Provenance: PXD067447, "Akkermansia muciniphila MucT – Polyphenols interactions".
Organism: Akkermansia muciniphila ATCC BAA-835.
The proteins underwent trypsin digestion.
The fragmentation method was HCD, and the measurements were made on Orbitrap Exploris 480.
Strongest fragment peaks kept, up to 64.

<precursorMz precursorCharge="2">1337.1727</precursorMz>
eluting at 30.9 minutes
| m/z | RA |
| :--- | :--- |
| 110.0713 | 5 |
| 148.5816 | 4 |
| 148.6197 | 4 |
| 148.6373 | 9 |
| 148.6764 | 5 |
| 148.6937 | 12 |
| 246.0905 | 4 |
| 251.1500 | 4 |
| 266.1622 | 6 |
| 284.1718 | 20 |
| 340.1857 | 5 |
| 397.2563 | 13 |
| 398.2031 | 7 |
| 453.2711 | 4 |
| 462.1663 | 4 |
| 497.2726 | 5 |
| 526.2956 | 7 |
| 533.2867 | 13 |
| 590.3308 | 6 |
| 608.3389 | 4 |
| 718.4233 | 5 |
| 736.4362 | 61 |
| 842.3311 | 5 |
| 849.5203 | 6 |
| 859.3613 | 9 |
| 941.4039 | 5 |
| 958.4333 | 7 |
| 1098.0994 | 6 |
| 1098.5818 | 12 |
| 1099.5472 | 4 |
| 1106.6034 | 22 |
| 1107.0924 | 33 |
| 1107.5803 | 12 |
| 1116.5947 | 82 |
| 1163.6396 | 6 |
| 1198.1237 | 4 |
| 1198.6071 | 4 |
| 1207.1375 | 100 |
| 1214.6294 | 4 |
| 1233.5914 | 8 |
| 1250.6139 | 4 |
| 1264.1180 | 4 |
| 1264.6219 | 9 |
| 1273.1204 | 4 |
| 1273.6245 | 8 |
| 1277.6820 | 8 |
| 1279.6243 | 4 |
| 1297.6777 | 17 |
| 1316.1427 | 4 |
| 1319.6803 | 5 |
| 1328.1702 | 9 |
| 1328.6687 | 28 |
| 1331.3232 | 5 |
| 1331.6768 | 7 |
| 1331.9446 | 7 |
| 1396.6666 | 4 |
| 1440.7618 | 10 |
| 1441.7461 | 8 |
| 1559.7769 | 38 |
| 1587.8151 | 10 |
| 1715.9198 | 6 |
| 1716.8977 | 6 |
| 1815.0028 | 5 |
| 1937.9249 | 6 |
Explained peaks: 284.1718 is y(2) +HK | 397.2563 is y(3) +L | 526.2956 is y(4) +E | 736.4362 is y(6) +PL | 849.5203 is y(7) +I | 1163.6396 is y(10) +GEQ | 1277.6820 is y(11) +N | 1440.7618 is y(12) +Y | 1587.8151 is y(13) +F | 1715.9198 is y(14) +K | 1214.6294 is y(21)++ | 246.0905 is b(2) +MN | 462.1663 is b(4) +SE | 859.3613 is b(8) | 958.4333 is b(9) +V | 1233.5914 is b(11) +KF | 1396.6666 is b(12) +Y | 1937.9249 is b(17) | 1264.1180 is b(22)++ | 266.1622 is y(2)-H2O | 718.4233 is y(6)-H2O | 842.3311 is b(8)-NH3 | 941.4039 is b(9)-NH3 | 1328.1702 is prec-H2O++ | 1328.6687 is prec-NH3++ | 340.1857 is PLE internal | 398.2031 is PSNV internal | 453.2711 is IPLE internal | 497.2726 is PSNVV internal | 590.3308 is PLELH internal | 110.0713 is immonium H | 1264.6219 is b(22)++ isotope
Possible sequences: {"MNSEPSNVVKFYNGEQIPLELHK": "99%"}
Mass error: +1.5 ppm | Bonds covered: 14 of 22 | Source protein: Tryptophanase (Amuc_1995, B2UP35) | Species: Akkermansia muciniphila | Neutral mass: 2672.331 Da